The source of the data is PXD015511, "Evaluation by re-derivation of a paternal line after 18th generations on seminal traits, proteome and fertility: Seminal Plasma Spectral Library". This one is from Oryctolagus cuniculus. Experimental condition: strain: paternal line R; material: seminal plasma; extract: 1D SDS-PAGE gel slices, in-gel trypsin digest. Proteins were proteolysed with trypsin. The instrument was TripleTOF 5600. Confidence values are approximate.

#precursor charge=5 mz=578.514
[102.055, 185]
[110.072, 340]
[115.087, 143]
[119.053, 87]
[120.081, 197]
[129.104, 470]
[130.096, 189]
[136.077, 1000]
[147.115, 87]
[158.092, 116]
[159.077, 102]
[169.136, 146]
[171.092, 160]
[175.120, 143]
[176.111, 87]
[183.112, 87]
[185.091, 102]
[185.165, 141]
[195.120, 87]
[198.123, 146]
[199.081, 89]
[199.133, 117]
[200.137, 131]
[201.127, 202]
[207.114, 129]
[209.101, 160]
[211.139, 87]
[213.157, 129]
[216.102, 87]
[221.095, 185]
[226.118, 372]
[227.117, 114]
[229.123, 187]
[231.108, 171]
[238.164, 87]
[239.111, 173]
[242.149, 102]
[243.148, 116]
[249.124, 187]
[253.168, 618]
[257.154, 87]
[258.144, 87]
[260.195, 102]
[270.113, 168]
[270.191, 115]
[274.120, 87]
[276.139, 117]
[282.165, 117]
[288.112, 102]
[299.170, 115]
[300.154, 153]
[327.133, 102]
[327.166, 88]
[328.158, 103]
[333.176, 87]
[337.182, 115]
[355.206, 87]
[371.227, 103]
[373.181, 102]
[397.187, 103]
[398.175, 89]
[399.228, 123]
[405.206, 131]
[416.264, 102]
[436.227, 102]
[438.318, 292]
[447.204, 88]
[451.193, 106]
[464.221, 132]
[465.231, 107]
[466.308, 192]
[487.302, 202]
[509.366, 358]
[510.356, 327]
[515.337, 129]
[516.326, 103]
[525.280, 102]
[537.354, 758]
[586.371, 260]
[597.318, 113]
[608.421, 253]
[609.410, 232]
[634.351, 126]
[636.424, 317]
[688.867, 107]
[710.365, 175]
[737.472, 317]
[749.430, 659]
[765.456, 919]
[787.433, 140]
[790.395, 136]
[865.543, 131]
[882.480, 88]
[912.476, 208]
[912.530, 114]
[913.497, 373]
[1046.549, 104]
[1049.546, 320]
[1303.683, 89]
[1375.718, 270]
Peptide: LRPVAVEVYGTEAKPQTHYYAVAVAR, probability 99%
Mods: none; Elemental formula: C132H206N36O37; Calculated monoisotopic mass: 2887.5345 Da; Bonds covered: 13 of 25; Taxon: Oryctolagus cuniculus; Residues the ladder does not order: L1-R2, P3-V4, V8-K14, P15-T17, A23-A25
Fragment assignments: immonium E (102.06) | immonium H (110.07) | immonium Y (136.08) | y1-NH3 (158.09) | y1 (175.12) | internal AVA (242.15) | b2-NH3 (253.17) | b2 (270.19) | internal AVE (300.15) | internal PQT (327.17) | internal YYA (398.18) | y4-NH3 (399.23) | y4 (416.26) | a4 (438.32) | b4 (466.31) | y5 (515.34) | y9 2+ (525.28) | b5 (537.35) | y6 (586.37) | a6 (608.42) | b6 (636.42) | a7 (737.47) | y7 (749.43) | b7 (765.46) | y8 (912.48) | y9 (1049.55) | y12 (1375.72)